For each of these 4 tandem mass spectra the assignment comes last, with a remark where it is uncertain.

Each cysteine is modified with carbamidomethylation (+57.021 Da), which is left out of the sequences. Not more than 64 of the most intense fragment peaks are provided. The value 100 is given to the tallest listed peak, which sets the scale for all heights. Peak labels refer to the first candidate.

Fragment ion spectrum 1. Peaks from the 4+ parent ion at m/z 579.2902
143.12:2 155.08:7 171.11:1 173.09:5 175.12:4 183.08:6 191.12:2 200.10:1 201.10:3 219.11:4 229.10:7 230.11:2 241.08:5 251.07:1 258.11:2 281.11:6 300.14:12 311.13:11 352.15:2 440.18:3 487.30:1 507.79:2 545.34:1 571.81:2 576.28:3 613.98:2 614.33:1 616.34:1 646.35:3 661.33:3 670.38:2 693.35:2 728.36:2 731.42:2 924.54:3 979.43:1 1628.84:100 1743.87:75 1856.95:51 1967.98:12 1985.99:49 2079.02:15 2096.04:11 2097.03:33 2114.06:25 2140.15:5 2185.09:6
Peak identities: 175.12 y1, 487.30 y4, 616.34 y5, 507.79 y8 2+, 693.35 y11 2+, 1628.84 y13, 1743.87 y14, 1856.95 y15, 1985.99 y16, 2114.06 y17, 2185.09 y18, 1967.98 y16-H2O, 2096.04 y17-H2O, 2097.03 y17-NH3, 183.08 b2-H2O, 311.13 b3-H2O, 440.18 b4-H2O, 173.09 a2, 200.10 int AQ, 230.11 int QE-CO, 258.11 int QE
Top hit: EAQELN(deam)SRNQERLEEALQR [65%]; else EAQELNSRN(deam)QERLEEALQR [15%]

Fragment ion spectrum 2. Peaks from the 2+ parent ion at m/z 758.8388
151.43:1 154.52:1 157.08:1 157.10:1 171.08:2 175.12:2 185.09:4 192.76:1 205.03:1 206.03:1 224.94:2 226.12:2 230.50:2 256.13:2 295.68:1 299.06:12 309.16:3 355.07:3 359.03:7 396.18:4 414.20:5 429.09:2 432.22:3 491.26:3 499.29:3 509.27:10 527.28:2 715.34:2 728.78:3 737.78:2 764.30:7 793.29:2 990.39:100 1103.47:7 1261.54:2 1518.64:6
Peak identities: 175.12 y1, 764.30 y7, 990.39 y9, 1103.47 y10, 1261.54 y12, 185.09 b2, 256.13 b3, 414.20 b5, 527.28 b6, 396.18 b5-H2O, 509.27 b6-H2O, 157.10 a2, 499.29 a6, 226.12 int PAG
Top hit: SPAGTLPEGCDEAGR [99%]

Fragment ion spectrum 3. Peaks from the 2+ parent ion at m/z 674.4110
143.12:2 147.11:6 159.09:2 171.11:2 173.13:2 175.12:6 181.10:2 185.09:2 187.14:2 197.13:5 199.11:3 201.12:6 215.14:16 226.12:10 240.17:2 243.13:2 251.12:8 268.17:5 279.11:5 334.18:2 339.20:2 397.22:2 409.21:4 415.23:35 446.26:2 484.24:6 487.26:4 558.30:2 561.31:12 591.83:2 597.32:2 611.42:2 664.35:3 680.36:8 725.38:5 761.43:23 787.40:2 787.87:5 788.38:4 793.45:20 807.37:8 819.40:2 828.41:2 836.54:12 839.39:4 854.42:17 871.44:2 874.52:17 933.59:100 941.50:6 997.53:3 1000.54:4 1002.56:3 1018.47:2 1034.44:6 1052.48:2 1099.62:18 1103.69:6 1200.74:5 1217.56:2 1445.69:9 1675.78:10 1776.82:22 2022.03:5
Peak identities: 175.12 y1, 611.42 y5, 836.54 y7, 933.59 y8, 1103.69 y9, 1200.74 y10, 415.23 b3, 339.20 int QPI, 143.12 imm(K(ac))
Top hit: FPK(ac)PPQPIILR [90%]

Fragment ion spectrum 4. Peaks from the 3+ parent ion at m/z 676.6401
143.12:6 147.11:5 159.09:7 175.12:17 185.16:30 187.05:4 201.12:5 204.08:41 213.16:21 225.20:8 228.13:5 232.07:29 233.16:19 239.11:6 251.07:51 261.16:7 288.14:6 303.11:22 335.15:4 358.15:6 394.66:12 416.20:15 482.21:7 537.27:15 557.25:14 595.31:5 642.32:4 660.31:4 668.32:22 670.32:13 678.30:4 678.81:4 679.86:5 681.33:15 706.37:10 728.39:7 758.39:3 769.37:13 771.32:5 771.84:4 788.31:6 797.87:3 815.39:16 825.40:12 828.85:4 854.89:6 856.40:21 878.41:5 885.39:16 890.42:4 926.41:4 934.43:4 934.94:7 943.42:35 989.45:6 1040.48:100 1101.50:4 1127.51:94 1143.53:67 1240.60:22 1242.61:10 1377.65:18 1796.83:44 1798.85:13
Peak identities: 175.12 y1, 335.15 y2, 482.21 y3, 595.31 y4, 769.37 y6, 856.40 y7, 943.42 y8, 1040.48 y9, 1127.51 y10, 1240.60 y11, 1377.65 y12, 1796.83 y16, 934.43 y17 2+, 232.07 b2, 303.11 b3, 788.31 b7, 394.66 b7 2+, 926.41 y8-NH3, 854.89 y15-NH3 2+, 890.42 y16-NH3 2+, 204.08 a2, 201.12 int IS, 233.16 int LF-CO, 261.16 int LF, 358.15 int GYH
Top hit: CAAQGYHISPSSSSLFCR [99%]

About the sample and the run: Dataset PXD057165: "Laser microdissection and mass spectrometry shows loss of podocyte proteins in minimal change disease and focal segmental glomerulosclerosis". The sample material stems from Homo sapiens. The digesting enzyme was trypsin. Instrument: Q Exactive.